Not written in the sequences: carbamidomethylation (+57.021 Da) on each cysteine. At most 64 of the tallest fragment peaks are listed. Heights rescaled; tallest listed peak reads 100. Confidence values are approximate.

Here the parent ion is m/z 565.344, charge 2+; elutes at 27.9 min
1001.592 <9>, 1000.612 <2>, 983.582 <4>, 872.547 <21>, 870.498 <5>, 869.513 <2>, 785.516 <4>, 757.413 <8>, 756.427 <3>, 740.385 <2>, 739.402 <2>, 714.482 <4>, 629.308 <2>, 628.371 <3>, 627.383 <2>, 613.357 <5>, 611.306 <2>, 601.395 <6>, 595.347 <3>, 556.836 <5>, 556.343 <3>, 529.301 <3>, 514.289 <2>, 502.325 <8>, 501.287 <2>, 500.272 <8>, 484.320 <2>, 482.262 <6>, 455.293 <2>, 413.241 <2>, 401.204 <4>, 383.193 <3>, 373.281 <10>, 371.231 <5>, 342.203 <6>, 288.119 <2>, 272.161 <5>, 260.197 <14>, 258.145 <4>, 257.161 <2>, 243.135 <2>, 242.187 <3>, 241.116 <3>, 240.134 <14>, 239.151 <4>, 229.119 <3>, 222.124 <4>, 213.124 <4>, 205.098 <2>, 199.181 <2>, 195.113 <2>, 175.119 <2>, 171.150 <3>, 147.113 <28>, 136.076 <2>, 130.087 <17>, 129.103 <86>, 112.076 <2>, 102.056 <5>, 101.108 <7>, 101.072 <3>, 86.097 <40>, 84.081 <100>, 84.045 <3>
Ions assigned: 84.081 immonium K-NH3, 129.103 y1-H2O, 86.097 immonium L/I, 147.113 y1, 872.547 y8, 130.087 y1-NH3, 240.134 b2-H2O, 260.197 y2, 373.281 y3, 1001.592 y9, 502.325 y4, 757.413 b7, 101.108 a1, 601.395 y5, 342.203 int LVE, 870.498 b8, 272.161 int SAL, 371.231 int SALV, 556.836 p-NH3++, 102.056 immonium E, 714.482 y6, 258.145 b2, 983.582 b9, 785.516 y7, 401.204 int Q(+0.98)SAL, 628.371 b6, 84.045 immonium E-H2O, 229.119 int VE, 241.116 b2-NH3, 529.301 b5, 242.187 y2-H2O, 556.343 p-H2O++, 740.385 b7-NH3, 484.320 y4-H2O, 739.402 b7-H2O, 413.241 int ALVE, 288.119 int Q(+0.98)SA, 243.135 int EL
Top hit: KQ(+0.98)SALVELLK
Assignment confidence: almost certain, 99%
Modified residues: deamidation on Q2; Bond coverage: 9 of 9; Precursor neutral mass: 1128.673 Da

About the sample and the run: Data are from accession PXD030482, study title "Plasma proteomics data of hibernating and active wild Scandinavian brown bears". Sample organism: Ursus arctos arctos. The sample: material: blood plasma (EDTA); extract: 50K MWCO filter permeate. Cleaved with trypsin. Instrument and fragmentation method: Q Exactive HF, HCD.